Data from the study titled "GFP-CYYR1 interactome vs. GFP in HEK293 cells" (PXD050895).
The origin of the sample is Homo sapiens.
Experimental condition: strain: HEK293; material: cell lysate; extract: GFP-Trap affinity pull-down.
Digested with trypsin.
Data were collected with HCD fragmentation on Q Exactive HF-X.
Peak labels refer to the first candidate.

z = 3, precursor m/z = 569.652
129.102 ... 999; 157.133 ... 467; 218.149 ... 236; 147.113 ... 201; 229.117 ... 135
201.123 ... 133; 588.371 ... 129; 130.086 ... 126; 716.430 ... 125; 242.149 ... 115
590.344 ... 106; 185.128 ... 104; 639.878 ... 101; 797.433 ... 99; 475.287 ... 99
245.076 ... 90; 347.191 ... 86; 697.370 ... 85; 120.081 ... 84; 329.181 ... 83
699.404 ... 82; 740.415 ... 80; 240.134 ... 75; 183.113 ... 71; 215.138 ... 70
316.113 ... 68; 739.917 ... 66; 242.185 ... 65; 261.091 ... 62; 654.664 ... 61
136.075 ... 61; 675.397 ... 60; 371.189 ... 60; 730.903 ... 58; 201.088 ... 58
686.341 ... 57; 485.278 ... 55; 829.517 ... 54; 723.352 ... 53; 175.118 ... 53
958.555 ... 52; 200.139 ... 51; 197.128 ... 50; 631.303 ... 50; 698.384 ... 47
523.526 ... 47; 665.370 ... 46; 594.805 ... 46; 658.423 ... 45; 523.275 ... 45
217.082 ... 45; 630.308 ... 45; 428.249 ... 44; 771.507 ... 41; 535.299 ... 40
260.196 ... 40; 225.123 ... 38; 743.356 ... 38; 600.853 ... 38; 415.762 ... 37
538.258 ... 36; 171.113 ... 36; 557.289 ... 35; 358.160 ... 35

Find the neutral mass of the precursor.
1705.934 Da = 3 × (m/z − 1.00728).

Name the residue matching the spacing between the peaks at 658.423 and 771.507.
Between the peaks lies a gap of 113.084, matching leucine or isoleucine (L/I), for which the residue mass is 113.084.

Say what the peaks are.
147.113 y1 +K, 658.423 y6, 771.507 y7 +L, 590.344 y11^2, 639.878 y12^2 +V, 675.397 y13^2 +A, 739.917 y14^2 +E, 797.433 y15^2 +D, 229.117 b2 +LD, 358.160 b3 +E, 129.102 y1-H2O, 130.086 y1-NH3, 201.123 a2, 242.149 internal AVA, 316.113 internal DEA, 371.189 internal EAVA, 740.415 y14^2 isotope

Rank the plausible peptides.
LDEAVAEAHLGKLNVK - almost certain

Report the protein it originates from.
Adenosylhomocysteinase (AHCY, P23526), residues 390 to 405.

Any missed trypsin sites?
Yes; the enzyme missed 1, after K12.

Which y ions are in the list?
y1, y6, y7, y11, y12, y13, y14 and y15.

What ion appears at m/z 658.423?
The peak at m/z 658.423 is y6: the last 6 residues (GKLNVK), charge 1+.